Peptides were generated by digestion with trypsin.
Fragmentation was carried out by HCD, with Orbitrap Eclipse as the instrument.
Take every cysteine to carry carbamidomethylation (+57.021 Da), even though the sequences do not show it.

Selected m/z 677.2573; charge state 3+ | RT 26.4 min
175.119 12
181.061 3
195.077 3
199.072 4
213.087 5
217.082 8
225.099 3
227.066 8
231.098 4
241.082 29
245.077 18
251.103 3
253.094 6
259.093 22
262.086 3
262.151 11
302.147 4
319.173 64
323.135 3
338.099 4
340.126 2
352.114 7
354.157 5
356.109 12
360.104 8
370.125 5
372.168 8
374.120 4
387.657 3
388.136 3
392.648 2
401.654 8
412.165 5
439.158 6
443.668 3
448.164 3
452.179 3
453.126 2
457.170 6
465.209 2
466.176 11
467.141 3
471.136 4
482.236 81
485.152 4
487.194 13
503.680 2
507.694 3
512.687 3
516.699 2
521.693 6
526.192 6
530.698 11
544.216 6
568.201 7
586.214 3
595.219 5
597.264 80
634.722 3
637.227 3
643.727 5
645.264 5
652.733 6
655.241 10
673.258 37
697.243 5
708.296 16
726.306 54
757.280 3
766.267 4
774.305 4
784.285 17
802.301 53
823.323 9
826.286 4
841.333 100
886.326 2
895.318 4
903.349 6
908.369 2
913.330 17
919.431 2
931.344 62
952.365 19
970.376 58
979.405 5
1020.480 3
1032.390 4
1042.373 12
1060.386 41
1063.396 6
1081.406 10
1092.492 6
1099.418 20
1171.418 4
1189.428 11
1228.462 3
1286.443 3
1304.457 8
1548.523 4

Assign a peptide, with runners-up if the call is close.
FSHDGEEEEEDEDYGSR
Match probability: 0.99
Also possible: none close

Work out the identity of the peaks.
175.119 = y1 | 217.082 = internal-ED-CO | 225.099 = internal-SH | 227.066 = internal-ED-H2O | 231.098 = internal-EE-CO | 241.082 = internal-EE-H2O | 245.077 = internal-ED | 253.094 = internal-HD | 259.093 = internal-EE | 262.151 = y2 | 302.147 = y3-NH3 | 319.173 = y3 | 340.126 = internal-SHD | 354.157 = b3-H2O | 356.109 = internal-EED-H2O | 360.104 = internal-DED | 370.125 = internal-EEE-H2O | 372.168 = b3 | 374.120 = internal-EED | 388.136 = internal-EEE | 392.648 = b7-H2O^2 | 401.654 = b7^2 | 412.165 = y7-H2O^2 | 439.158 = internal-HDGE | 457.170 = b8-H2O^2 | 465.209 = y4-NH3 | 466.176 = b8^2 | 482.236 = y4 | 487.194 = b4 | 521.693 = b9-H2O^2 | 530.698 = b9^2 | 544.216 = b5 | 586.214 = b10-H2O^2 | 595.219 = b10^2 | 597.264 = y5 | 643.727 = b11-H2O^2 | 645.264 = a6 | 652.733 = b11^2 | 655.241 = b6-H2O | 673.258 = b6 | 708.296 = y6-H2O | 726.306 = y6 | 774.305 = a7 | 784.285 = b7-H2O | 802.301 = b7 | 823.323 = y7-H2O | 841.333 = y7 | 903.349 = a8 | 913.330 = b8-H2O | 931.344 = b8 | 952.365 = y8-H2O | 970.376 = y8 | 1032.390 = a9 | 1042.373 = b9-H2O | 1060.386 = b9 | 1081.406 = y9-H2O | 1099.418 = y9 | 1171.418 = b10-H2O | 1189.428 = b10 | 1228.462 = y10 | 1286.443 = b11-H2O | 1304.457 = b11 | 1548.523 = b13

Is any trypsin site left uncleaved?
Zero missed sites.

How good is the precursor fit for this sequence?
A theoretical m/z of 677.2558 puts the error at +2.2 ppm.